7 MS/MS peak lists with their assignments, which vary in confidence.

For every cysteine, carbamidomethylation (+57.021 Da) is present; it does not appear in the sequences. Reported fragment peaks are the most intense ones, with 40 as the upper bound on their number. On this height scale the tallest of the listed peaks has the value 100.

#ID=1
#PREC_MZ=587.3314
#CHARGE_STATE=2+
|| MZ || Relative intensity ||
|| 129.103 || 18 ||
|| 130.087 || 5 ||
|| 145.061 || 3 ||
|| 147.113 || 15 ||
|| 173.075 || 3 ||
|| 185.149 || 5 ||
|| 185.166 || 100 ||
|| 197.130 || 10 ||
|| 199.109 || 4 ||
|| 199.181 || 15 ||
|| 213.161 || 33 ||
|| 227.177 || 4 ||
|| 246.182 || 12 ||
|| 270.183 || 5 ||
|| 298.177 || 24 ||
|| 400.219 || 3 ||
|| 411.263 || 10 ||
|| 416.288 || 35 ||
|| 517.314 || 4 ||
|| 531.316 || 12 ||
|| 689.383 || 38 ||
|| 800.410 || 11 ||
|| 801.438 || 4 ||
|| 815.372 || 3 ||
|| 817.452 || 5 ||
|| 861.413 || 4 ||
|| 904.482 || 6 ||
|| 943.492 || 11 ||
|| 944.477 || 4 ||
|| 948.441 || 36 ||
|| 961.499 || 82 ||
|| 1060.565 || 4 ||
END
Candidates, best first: {"LVGSQTGN[+0.9840]GIVK": "very high"}
Mods: deamidation on N8
Backbone bonds with an ion: 9 of 11
Neutral mass: 1172.648 Da
Stretches of unproven order: T6-G7, G9-I10
Interpreted peaks: 129.103 (y1-H2O+) | 130.087 (y1-NH3+) | 145.061 (int. GS) | 147.113 (y1+) | 185.166 (a2+) | 213.161 (b2+) | 246.182 (y2+) | 270.183 (b3+) | 400.219 (y8-H2O++) | 416.288 (y4+) | 531.316 (y5+) | 689.383 (y7+) | 800.410 (y8-NH3+) | 817.452 (y8+) | 904.482 (y9+) | 943.492 (y10-H2O+) | 944.477 (y10-NH3+) | 961.499 (y10+) | 1060.565 (y11+)

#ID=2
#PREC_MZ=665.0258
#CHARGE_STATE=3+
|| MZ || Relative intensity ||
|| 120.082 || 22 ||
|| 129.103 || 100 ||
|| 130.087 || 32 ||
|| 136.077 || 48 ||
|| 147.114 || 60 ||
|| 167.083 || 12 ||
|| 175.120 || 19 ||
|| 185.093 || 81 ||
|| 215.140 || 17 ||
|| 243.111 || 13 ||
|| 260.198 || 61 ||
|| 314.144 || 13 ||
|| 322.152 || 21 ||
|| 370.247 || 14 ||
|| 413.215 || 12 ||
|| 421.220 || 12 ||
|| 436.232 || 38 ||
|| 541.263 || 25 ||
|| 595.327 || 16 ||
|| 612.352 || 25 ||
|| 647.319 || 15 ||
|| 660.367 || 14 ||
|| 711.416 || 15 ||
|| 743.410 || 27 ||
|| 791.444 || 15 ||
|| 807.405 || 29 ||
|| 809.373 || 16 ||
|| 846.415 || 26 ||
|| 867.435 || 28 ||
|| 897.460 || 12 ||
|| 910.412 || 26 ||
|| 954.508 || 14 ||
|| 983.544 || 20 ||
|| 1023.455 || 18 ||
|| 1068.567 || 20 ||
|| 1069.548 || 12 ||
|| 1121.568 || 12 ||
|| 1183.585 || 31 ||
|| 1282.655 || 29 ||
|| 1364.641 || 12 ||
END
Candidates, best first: {"KAVANQVVDNYYRPDLK": "very high"}
Mods: none
Backbone bonds with an ion: 10 of 16
Neutral mass: 1992.056 Da
Stretches of unproven order: K1-A2, V3-A4, N5-Q6, Y12-D15
Interpreted peaks: 129.103 (y1-H2O+) | 130.087 (y1-NH3+) | 136.077 (Imm-Y) | 147.114 (y1+) | 243.111 (int. NQ) | 260.198 (y2+) | 370.247 (b4+) | 413.215 (int. VANQ) | 595.327 (b6-NH3+) | 612.352 (b6+) | 711.416 (b7+) | 791.444 (y6+) | 867.435 (b15++) | 897.460 (y15++) | 954.508 (y7+) | 1068.567 (y8+) | 1183.585 (y9+) | 1282.655 (y10+)

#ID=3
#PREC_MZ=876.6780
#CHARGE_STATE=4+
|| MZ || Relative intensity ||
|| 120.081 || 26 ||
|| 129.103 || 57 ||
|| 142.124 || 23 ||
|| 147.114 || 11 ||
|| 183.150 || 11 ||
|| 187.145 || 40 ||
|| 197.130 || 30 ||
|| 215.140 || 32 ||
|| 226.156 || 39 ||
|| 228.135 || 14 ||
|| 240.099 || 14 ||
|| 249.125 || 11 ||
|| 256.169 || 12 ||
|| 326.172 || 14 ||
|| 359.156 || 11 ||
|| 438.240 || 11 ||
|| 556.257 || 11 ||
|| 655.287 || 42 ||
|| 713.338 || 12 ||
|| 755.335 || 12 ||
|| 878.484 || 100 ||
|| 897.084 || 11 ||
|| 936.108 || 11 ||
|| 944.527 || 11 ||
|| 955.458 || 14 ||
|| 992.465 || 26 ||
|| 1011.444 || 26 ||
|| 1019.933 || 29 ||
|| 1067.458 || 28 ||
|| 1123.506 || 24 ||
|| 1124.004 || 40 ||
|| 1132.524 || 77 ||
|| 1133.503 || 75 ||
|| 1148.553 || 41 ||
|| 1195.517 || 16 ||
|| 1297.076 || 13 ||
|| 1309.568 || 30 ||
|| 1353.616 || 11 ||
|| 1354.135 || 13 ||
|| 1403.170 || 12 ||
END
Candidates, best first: {"ITEQAGVVLTLDPKPIEGDW[+31.9898]NGAGCHTNYSTK": "very low"}
Neutral mass: 3502.683 Da
Interpreted peaks: 129.103 (y1-H2O+) | 147.114 (y1+) | 187.145 (a2+) | 197.130 (b2-H2O+) | 215.140 (b2+) | 226.156 (int. PK) | 228.135 (int. AGV) | 326.172 (b3-H2O+) | 359.156 (int. TEQ) | 655.287 (y12++) | 713.338 (y6+) | 755.335 (y20+++) | 1019.933 (y18++) | 1067.458 (y9+) | 1123.506 (y20-H2O++) | 1124.004 (y20-NH3++) | 1132.524 (y20++) | 1195.517 (y11+) | 1297.076 (y23++) | 1309.568 (y12+) | 1353.616 (y24++) | 1403.170 (y25++)

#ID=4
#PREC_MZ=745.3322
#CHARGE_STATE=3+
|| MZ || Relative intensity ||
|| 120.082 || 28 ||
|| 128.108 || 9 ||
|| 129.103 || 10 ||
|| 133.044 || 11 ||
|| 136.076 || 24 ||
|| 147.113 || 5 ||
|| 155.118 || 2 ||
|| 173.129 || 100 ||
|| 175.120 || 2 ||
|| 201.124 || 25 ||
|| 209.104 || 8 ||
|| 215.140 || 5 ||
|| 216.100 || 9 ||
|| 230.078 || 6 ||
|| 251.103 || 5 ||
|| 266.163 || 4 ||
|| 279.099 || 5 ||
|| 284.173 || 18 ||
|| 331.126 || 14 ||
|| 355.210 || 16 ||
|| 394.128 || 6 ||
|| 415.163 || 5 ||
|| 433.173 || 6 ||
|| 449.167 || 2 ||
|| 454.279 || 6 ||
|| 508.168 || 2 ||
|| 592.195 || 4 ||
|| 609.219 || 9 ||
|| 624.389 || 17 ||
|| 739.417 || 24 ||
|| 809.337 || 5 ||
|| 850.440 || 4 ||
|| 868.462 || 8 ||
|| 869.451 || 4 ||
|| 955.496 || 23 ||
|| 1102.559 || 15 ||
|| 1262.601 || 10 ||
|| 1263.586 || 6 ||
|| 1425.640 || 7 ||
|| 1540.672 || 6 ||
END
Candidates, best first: {"TVTNDYDYCFSEN[+0.9840]GLVAHK": "very high"}
Mods: deamidation on N13
Backbone bonds with an ion: 13 of 18
Neutral mass: 2232.975 Da
Stretches of unproven order: T1-V2, T3-Y6, G14-L15
Interpreted peaks: 120.082 (Imm-F) | 129.103 (y1-H2O+) | 133.044 (Imm-C(cam)) | 136.076 (Imm-Y) | 147.113 (y1+) | 173.129 (a2+) | 201.124 (b2+) | 209.104 (int. AH) | 216.100 (int. TN) | 230.078 (int. ND) | 251.103 (int. DY-CO) | 266.163 (y2-H2O+) | 279.099 (int. DY) | 284.173 (y2+) | 331.126 (int. TND) | 355.210 (y3+) | 394.128 (int. DYD) | 454.279 (y4+) | 508.168 (int. NDYD) | 624.389 (y6+) | 739.417 (y7+) | 809.337 (b7+) | 850.440 (y8-H2O+) | 868.462 (y8+) | 955.496 (y9+) | 1102.559 (y10+) | 1262.601 (y11+) | 1425.640 (y12+) | 1540.672 (y13+)

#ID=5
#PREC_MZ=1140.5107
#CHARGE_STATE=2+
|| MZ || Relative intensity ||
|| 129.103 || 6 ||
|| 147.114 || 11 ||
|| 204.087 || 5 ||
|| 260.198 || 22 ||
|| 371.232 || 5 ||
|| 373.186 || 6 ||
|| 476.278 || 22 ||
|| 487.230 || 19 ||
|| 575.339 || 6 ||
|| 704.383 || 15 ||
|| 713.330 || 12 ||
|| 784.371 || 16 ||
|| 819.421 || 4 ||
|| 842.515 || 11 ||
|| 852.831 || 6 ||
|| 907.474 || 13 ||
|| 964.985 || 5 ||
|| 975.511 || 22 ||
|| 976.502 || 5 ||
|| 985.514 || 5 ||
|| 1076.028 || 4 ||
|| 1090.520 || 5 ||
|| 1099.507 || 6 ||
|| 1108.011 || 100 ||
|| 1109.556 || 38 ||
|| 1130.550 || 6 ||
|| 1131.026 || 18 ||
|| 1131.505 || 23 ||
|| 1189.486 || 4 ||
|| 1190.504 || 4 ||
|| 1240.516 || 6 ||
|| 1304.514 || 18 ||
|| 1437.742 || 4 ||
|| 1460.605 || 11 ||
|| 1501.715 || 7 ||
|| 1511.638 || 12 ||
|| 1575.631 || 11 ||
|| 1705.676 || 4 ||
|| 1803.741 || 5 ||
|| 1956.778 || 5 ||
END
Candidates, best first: {"RSENPEAM[+15.9949]EEDGVDEVSEIK selected as M+1": "very high"}
Mods: oxidation on M8
Backbone bonds with an ion: 12 of 19
Neutral mass: 2279.007 Da (M+1 peak)
Stretches of unproven order: R1-E3, P5-E6, M8-E10, G12-V13, S17-E18
Interpreted peaks: 129.103 (y1-H2O+) | 147.114 (y1+) | 260.198 (y2+) | 371.232 (y3-H2O+) | 373.186 (b3+) | 476.278 (y4+) | 487.230 (b4+) | 575.339 (y5+) | 704.383 (y6+) | 713.330 (b6+) | 784.371 (b7+) | 819.421 (y7+) | 852.831 (b15++) | 975.511 (y9+) | 1090.520 (y10+) | 1108.011 (precursor-CH4SO++) | 1131.026 (precursor-H2O++) | 1131.505 (precursor-NH3++) | 1189.486 (b10+) | 1240.516 (b11-CH4SO+) | 1304.514 (b11+) | 1460.605 (b13+) | 1511.638 (b14-CH4SO+) | 1575.631 (b14+) | 1803.741 (b16+)

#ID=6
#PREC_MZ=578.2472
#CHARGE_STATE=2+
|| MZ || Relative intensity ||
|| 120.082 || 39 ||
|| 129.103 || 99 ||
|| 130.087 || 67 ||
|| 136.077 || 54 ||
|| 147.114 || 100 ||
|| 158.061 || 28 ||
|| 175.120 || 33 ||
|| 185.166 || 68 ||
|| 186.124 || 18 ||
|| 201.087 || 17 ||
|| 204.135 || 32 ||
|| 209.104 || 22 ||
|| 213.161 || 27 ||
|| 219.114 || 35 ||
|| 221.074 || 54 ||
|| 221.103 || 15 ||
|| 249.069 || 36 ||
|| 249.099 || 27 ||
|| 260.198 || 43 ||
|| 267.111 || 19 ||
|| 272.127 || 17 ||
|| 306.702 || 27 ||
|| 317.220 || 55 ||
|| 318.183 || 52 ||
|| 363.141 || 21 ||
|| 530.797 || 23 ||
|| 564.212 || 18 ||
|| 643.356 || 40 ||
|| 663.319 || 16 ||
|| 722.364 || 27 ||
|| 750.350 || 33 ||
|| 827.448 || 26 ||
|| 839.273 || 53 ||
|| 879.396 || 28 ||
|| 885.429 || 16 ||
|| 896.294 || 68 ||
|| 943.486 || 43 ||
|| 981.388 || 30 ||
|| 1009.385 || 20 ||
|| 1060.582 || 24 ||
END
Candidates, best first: {"M[+15.9949]FE[-18.0106]SACDGLK": "low"}
Neutral mass: 1154.480 Da
Interpreted peaks: 120.082 (Imm-F) | 129.103 (y1-H2O+) | 130.087 (y1-NH3+) | 147.114 (y1+) | 260.198 (y2+) | 317.220 (y3+) | 564.212 (b5+) | 663.319 (y6+) | 750.350 (y7+) | 839.273 (b7+) | 896.294 (b8+) | 981.388 (a9+) | 1009.385 (b9+)

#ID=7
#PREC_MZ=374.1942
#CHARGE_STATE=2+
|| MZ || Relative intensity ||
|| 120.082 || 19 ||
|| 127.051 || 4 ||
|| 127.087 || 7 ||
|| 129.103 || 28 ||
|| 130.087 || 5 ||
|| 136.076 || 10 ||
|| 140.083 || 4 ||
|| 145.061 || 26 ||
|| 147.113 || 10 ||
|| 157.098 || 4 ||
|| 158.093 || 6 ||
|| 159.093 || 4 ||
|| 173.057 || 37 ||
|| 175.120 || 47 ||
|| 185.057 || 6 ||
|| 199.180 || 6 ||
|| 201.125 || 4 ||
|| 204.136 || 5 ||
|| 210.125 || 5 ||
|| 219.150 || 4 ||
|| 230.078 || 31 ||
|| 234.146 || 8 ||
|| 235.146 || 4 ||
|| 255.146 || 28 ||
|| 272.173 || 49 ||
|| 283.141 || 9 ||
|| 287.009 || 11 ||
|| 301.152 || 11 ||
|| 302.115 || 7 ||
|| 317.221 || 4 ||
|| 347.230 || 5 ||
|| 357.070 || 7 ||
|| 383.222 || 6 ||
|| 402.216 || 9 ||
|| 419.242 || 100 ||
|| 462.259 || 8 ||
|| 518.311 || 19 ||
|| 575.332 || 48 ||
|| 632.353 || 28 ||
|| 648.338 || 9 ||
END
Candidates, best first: {"N[+0.9840]GGVFPR": "very high"}
Mods: deamidation on N1
Backbone bonds with an ion: 6 of 6
Neutral mass: 746.374 Da
Stretches of unproven order: none
Interpreted peaks: 120.082 (Imm-F) | 129.103 (int. GV-CO) | 145.061 (a2+) | 157.098 (int. GV) | 158.093 (y1-NH3+) | 173.057 (b2+) | 175.120 (y1+) | 230.078 (b3+) | 255.146 (y2-NH3+) | 272.173 (y2+) | 402.216 (y3-NH3+) | 419.242 (y3+) | 518.311 (y4+) | 575.332 (y5+) | 632.353 (y6+)

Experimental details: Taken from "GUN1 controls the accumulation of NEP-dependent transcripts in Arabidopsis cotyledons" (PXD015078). The biological material was derived from Arabidopsis thaliana. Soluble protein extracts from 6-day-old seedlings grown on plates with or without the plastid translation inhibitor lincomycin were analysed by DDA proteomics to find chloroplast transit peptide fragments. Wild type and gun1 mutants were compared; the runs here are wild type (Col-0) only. Protein cleavage by trypsin. Measurements were performed with Q Exactive as the instrument.